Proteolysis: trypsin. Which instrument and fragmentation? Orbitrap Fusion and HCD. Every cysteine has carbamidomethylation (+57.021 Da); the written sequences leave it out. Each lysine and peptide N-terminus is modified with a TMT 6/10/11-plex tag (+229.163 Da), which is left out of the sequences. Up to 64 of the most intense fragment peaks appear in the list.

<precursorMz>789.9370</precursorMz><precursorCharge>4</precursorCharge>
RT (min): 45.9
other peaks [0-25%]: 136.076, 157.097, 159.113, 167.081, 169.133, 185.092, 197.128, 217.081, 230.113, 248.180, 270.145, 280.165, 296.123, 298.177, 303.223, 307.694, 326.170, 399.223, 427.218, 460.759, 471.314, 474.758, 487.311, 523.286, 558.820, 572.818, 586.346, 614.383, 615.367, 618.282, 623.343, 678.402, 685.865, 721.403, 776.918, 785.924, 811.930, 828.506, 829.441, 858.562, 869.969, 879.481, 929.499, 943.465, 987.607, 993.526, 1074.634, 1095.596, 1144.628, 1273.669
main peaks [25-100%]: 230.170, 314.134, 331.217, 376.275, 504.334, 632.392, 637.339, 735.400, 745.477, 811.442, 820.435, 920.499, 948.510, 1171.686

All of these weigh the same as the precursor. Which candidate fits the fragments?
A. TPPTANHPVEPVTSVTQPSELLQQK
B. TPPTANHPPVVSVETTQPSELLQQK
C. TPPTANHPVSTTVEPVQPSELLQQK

Option A.

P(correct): 0.99
What each peak is: 157.097 PS-CO internal, 167.081 PS-H2O internal, 169.133 PV-CO internal, 185.092 PS internal, 197.128 PV internal, 217.081 SE internal, 230.113 TQ internal, 230.170 whole tag, 270.145 PTA internal, 280.165 PVT-H2O internal, 296.123 PSE-H2O internal, 298.177 PVT internal, 303.223 a1+, 314.134 PSE internal, 326.170 PVE internal, 331.217 b1+, 376.275 y1+, 427.218 EPVT internal, 474.758 b7++, 487.311 y2-NH3+, 504.334 y2+, 523.286 b8++, 572.818 b9++, 586.346 y8++, 614.383 y3-H2O+, 615.367 y3-NH3+, 623.343 PVEPVT internal, 632.392 y3+, 637.339 b10++, 685.865 b11++, 735.400 b12++, 745.477 y4+, 776.918 b13-H2O++, 785.924 b13++, 811.442 b6+, 820.435 b14-H2O++, 829.441 b14++, 858.562 y5+, 869.969 b15-H2O++, 920.499 b16-H2O++, 929.499 b16++, 948.510 b7+, 987.607 y6+, 993.526 b17++, 1074.634 y7+, 1144.628 b9+, 1171.686 y8+, 1273.669 b10+